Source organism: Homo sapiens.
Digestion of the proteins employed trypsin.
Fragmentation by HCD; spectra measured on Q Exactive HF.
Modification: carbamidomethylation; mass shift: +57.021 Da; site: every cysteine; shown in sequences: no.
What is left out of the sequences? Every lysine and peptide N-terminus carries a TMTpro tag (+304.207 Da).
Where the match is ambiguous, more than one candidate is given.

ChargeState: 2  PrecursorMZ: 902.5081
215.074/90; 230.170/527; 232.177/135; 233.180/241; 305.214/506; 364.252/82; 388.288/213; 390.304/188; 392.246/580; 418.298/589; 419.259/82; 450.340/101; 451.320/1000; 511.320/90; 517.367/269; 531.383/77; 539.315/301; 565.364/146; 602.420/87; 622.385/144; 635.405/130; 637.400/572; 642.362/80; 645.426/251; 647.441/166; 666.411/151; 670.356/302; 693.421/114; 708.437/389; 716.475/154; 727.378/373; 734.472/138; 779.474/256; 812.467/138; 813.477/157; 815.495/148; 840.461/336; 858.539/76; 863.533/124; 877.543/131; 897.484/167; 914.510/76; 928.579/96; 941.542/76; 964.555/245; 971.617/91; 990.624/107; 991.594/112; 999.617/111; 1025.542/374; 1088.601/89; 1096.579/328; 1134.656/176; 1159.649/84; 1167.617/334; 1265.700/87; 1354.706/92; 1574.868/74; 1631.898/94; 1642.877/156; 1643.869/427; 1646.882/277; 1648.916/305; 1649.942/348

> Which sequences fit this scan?
SFMGLGQAAWK
Assignment confidence: 0.99

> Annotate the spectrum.
451.32,y(1)
637.40,y(2)
708.44,y(3)
779.47,y(4)
964.56,y(6)
1134.66,y(8)
1265.70,y(9)
392.25,b(1)
539.32,b(2)
670.36,b(3)
727.38,b(4)
840.46,b(5)
897.48,b(6)
1025.54,b(7)
1096.58,b(8)
1167.62,b(9)
364.25,a(1)
511.32,a(2)
642.36,a(3)
812.47,a(5)
305.21,whole tag